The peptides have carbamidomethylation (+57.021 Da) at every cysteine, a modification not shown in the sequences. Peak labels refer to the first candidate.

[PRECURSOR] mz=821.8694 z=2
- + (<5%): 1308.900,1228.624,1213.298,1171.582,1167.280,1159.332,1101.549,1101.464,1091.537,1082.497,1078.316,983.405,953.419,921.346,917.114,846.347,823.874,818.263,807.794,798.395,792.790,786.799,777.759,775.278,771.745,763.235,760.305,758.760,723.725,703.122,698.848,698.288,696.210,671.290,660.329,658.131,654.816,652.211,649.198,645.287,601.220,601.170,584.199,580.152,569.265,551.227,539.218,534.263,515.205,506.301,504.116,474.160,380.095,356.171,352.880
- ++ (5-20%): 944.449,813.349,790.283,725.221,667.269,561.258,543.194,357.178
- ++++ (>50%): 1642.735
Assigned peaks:
* 543.19 = b5
* 561.26 = y5
* 654.82 = y12^2
* 660.33 = y6
* 813.35 = precursor-NH3^2
* 846.35 = b8
* 944.45 = y8
* 983.41 = b9
* 1171.58 = y11
* 1642.74 = precursor
Likeliest peptide: SCSHAGVFHVEGEAR - 90%
Modified residues: only the fixed ones
Chemical formula: C68H103N23O23S
Intensity explained: 47%
Backbone bonds with an ion: 7 of 14
Measured neutral mass: 1641.724 Da

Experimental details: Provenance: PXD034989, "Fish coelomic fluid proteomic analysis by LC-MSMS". The sample was digested using trypsin. Which instrument? timsTOF Pro.